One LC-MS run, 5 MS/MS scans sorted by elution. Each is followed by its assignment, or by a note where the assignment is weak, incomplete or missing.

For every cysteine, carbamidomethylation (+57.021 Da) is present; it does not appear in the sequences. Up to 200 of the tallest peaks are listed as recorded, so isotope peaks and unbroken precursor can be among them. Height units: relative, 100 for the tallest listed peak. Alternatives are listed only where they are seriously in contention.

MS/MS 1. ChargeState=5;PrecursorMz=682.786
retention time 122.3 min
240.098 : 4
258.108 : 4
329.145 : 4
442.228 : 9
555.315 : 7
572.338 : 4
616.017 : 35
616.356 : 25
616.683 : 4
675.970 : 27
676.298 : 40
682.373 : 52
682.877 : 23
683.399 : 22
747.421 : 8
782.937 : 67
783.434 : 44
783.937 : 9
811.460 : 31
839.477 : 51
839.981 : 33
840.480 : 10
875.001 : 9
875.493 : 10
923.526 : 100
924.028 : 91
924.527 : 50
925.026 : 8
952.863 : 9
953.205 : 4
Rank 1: LAEQLSTAVKPLANQPAIAEEAPKKPAAPTQVK - fairly high
Fragment matches: internal-EQ-H2O at 240.098, internal-EQ at 258.108, internal-AEQ at 329.145, b4 at 442.228, b5 at 555.315, y5 at 572.338, y18 3+ at 616.017, y18 3+ isotope at 616.356, y14 2+ at 747.421, b15 2+ at 782.937, b15 2+ isotope at 783.434, b15 2+ 2nd isotope at 783.937, y8 at 811.460, y16 2+ at 839.477, y16 2+ isotope at 839.981, y16 2+ 2nd isotope at 840.480, y17 2+ at 875.001, b18 2+ at 923.526, b18 2+ isotope at 924.028, b18 2+ 2nd isotope at 924.527, b18 2+ 3rd isotope at 925.026

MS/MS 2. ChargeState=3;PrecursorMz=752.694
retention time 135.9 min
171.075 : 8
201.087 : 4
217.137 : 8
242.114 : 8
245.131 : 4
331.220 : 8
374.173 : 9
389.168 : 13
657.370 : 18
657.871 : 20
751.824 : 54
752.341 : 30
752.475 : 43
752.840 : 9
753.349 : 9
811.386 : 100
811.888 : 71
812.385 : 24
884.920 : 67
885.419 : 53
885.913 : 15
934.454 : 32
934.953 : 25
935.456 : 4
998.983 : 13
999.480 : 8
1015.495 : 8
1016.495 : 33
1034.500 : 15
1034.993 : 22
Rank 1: TSAEVFPAQFGPGYTEQDRR - fairly high
Fragment matches: b2-H2O at 171.075, internal-AE at 201.087, b3-H2O at 242.114, y2 at 331.220, b4 at 389.168, y14 2+ at 811.386, y14 2+ isotope at 811.888, y14 2+ 2nd isotope at 812.385, y15 2+ at 884.920, y15 2+ isotope at 885.419, y15 2+ 2nd isotope at 885.913, y16 2+ at 934.454, y16 2+ isotope at 934.953, y16 2+ 2nd isotope at 935.456, y17 2+ at 998.983, y17 2+ isotope at 999.480, y18 2+ at 1034.500, y18 2+ isotope at 1034.993

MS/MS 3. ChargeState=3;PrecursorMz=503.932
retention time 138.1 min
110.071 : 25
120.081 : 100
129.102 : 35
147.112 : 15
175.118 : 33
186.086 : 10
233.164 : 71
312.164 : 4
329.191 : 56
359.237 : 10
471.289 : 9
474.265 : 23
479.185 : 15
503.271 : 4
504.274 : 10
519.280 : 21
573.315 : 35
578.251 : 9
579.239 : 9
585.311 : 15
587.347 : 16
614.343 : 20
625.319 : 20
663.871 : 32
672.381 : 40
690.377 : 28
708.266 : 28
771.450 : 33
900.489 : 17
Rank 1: IFPDHEVVMIPGR - medium; else LFPDHEVVMIPGR - very low
Fragment matches, taking the likeliest candidate: immonium H at 110.071, immonium F at 120.081, y1 at 175.118, a2 at 233.164, y3-NH3 at 312.164, y3 at 329.191, internal-PDHE at 479.185, y9 2+ at 519.280, y5 at 573.315, internal-PDHEV at 578.251, y11 2+ at 625.319, y6 at 672.381, y7 at 771.450, y8 at 900.489

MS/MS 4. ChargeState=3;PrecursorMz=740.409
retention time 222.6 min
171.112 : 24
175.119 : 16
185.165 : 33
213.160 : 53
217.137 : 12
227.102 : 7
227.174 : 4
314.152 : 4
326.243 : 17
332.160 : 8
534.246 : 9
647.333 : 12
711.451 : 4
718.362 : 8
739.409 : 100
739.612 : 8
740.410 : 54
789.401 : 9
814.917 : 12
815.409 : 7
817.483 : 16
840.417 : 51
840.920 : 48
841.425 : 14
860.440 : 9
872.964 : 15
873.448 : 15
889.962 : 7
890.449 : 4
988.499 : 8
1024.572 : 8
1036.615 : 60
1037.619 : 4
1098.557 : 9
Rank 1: IVLPEGAEPLLVQAAAICQAR - fairly high
Fragment matches: y1 at 175.119, a2 at 185.165, b2 at 213.160, internal-PE at 227.102, internal-LL at 227.174, b3 at 326.243, y4 at 534.246, y5 at 647.333, y6 at 718.362, precursor 3+ at 740.410, y7 at 789.401, y8 at 860.440, y17-H2O 2+ at 889.962, y17-NH3 2+ at 890.449, y9 at 988.499

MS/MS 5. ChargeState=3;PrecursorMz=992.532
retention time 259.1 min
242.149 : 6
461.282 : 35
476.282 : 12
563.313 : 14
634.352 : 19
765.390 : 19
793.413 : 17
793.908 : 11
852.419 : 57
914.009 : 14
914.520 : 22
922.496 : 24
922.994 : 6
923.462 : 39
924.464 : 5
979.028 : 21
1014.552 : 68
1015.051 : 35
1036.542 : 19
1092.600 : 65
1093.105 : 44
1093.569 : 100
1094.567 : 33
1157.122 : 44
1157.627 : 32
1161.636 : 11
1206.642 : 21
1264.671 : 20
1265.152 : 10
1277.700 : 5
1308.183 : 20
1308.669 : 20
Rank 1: SVHSLSGGETFLVSLALALGLASMASSTLR - fairly high
Fragment matches: internal-ALG at 242.149, y4 at 476.282, y5 at 563.313, y6 at 634.352, y7 at 765.390, b16 2+ at 793.413, b16 2+ isotope at 793.908, y8 at 852.419, y9 at 923.462, y9 isotope at 924.464, y10 at 1036.542, y11 at 1093.569, y11 isotope at 1094.567, y12 at 1206.642, y13 at 1277.700

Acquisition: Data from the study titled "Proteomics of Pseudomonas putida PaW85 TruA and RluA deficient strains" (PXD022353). In terms of species, the sample is from Pseudomonas putida KT2440. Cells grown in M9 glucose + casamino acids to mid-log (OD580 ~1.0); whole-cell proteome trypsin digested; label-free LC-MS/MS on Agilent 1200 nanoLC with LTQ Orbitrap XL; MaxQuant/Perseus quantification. Recorded for this sample: strain: PaW85 (KT2440 isogenic); material: whole cells; genotype: wild type; medium: M9 glucose + casamino acids; time: mid-log phase. Peptides were generated by digestion with trypsin. The mass spectrometer was LTQ Orbitrap XL.